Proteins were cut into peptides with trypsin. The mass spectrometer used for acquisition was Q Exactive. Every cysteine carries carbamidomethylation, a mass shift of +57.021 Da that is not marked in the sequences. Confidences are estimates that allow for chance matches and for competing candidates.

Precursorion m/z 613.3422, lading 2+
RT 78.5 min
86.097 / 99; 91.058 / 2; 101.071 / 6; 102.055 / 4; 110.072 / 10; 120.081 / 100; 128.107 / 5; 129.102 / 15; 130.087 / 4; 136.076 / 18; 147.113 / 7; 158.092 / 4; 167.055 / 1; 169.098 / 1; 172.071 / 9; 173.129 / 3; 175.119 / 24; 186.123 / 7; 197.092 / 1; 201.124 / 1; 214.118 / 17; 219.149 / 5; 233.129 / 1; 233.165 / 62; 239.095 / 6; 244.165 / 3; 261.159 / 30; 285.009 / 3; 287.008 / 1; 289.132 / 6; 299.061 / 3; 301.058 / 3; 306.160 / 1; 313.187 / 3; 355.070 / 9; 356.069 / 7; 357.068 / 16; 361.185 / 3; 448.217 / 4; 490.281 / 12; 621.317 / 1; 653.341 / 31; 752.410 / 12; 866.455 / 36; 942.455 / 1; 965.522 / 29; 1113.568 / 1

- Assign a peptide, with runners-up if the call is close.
  LFVNVYAIMR (very high)

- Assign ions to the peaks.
  120.08  imm F
86.10  imm L/I
233.17  a2
866.46  y7
653.34  y5
261.16  b2
965.52  y8
175.12  y1
136.08  imm Y
214.12  internal VN
752.41  y6
490.28  y4
186.12  internal VN-CO
289.13  y2-NH3
158.09  y1-NH3
448.22  internal NVYA
313.19  internal VNV
361.19  internal FVN
306.16  y2

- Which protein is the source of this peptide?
  Cytochrome P450 705A5 (CYP705A5, Q9FI39), residues 400 to 409 (shared; other genes: 1).

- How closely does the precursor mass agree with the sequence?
  Referenced to the computed m/z of 613.3417, the error is +0.8 ppm.